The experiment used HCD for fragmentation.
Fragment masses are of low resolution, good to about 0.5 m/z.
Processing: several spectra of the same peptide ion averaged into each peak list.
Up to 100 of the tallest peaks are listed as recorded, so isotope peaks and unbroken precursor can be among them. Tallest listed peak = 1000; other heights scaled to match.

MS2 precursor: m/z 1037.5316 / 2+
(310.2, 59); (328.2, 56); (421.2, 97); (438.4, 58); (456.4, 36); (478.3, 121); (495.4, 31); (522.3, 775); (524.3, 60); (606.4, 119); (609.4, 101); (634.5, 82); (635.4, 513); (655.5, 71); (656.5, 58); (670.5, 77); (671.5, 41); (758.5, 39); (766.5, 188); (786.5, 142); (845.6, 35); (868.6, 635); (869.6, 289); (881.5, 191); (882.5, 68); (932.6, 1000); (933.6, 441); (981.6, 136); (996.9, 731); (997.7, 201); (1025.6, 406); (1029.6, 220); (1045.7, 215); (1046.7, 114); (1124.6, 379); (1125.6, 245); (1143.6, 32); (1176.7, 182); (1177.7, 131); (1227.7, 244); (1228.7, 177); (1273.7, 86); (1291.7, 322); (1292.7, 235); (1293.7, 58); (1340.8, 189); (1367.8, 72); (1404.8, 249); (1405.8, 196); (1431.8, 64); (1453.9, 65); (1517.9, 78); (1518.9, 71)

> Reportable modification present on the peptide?
Yes. Modification(s): oxidation on M14.

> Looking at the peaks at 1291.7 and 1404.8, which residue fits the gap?
Taking the difference yields 113.1, in agreement with leucine or isoleucine (L/I), residue mass 113.1.

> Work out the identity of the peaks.
438.4 → b4-18
456.4 → b4
606.4 → y5
670.5 → b6
671.5 → b6 13C
766.5 → b7-17
881.5 → b8-17
882.5 → b8-17 13C
932.6 → y8
933.6 → y8 13C
1029.6 → b9
1045.7 → y9
1046.7 → y9 13C
1124.6 → b10-18
1176.7 → y10
1177.7 → y10 13C
1273.7 → y11-18
1291.7 → y11
1292.7 → y11 13C
1340.8 → b12
1404.8 → y12
1405.8 → y12 13C
1517.9 → y13
1518.9 → y13 13C

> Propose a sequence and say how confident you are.
QPETTLLDMLPTQM(ox)QAIK (confidence 0.99)